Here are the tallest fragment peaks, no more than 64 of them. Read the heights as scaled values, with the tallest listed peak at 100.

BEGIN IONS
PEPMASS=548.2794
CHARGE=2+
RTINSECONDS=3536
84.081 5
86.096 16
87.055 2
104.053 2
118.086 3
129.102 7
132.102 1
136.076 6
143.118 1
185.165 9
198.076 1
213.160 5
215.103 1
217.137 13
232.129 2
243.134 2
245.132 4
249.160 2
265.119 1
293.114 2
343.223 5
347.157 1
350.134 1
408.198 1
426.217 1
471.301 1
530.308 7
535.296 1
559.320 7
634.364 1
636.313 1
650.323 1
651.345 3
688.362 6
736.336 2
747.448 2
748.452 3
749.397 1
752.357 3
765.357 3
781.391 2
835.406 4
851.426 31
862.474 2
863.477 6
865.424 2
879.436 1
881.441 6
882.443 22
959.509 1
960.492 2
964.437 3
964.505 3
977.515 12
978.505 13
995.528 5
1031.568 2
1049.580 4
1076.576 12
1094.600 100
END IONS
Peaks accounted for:
y1	118.086
y5	559.320
y6	688.362
y7	851.426
y7^2+	426.217
y8	964.505
b2	245.132
b3	408.198
y2-H2O	215.103
a2	217.137
internal YEG	350.134
immonium L/I	86.096
immonium M	104.053
immonium Y	136.076
Rank 1: MIYEGIRDV
Confidence: 99%
Lower-ranked matches: none close
Modifications: none
Molecular formula: C48H78N12O15S
Mass error: +1.1 ppm
Explained intensity: 26%
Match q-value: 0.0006
From protein: Serine hydrolase BPHL (BPHL, Q86WA6)
Observed mass: 1094.544 Da
Residues the ladder does not order: G5-D8

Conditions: organism=Homo sapiens. The sample: run type: fraction series; strain: SK-N-MC expressing HLA-A*02:01; material: cells; health: Ewing sarcoma; treatment: untreated; extract: HLA class I peptides (bb7.2 immunoprecipitation); fraction: 10. The workflow contained no protease digestion step. The measurements were made on Orbitrap Fusion.